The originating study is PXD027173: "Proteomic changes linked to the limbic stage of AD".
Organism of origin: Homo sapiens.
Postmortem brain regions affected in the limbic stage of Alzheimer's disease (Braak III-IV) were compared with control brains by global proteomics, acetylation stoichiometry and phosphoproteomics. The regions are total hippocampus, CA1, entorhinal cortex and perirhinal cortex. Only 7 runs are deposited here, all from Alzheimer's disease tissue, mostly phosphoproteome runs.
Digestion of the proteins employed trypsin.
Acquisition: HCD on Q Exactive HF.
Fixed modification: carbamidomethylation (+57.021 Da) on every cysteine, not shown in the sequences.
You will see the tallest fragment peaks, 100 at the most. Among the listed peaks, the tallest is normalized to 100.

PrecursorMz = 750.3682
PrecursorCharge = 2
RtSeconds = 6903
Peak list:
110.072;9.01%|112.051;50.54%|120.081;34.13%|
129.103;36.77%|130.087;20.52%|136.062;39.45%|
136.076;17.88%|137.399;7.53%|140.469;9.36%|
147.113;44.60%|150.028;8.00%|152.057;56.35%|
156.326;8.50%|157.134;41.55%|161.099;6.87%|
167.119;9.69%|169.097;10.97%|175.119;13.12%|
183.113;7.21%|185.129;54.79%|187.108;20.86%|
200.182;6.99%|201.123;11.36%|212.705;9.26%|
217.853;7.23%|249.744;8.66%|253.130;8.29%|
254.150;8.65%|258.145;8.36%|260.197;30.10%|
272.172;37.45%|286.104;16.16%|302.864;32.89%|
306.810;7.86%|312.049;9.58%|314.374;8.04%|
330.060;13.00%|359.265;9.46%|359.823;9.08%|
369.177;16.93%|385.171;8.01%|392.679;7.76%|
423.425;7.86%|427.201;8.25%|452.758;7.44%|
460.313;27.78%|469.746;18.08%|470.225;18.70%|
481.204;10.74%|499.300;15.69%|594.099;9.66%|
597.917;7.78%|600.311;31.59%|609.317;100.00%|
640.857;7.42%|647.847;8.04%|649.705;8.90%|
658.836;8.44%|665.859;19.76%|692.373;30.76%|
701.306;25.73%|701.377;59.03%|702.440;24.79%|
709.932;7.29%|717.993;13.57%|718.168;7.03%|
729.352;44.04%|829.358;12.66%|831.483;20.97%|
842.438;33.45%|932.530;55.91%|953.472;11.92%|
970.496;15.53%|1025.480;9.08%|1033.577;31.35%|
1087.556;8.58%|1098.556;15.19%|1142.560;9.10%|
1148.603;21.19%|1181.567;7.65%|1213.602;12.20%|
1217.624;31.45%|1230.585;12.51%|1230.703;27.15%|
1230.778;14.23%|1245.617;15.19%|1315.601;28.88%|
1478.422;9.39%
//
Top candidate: ALS[Phospho]DTTEELTVIK
Assignment confidence: 99%
Modifications: phosphorylation on S3
Elemental formula: C61H107N14O27P
Theoretical neutral mass: 1498.7168 Da
Error: +3.4 ppm
Intensity explained: 44%
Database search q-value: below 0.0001
Source protein: Solute carrier family 2, facilitated glucose transporter member 12 (SLC2A12, Q8TD20)
Organism: Homo sapiens
Neutral mass: 1498.722 Da
Peak labels:
129.103 y1-H2O
130.087 y1-NH3
147.113 y1
157.134 a2
167.119 b2-H2O
183.113 TV-H2O internal
185.129 b2
201.123 TV internal
254.150 b3-H3PO4
260.197 y2
359.265 y3
369.177 b4-H3PO4
460.313 y4
470.225 b5-H3PO4
609.317 y11-H3PO4²⁺
665.859 y12-H3PO4²⁺
701.377 p-H3PO4²⁺
702.440 y6
829.358 b8-H3PO4
831.483 y7
932.530 y8
1033.577 y9
1142.560 b11-H3PO4
1148.603 y10
1217.624 y11-H3PO4
1315.601 y11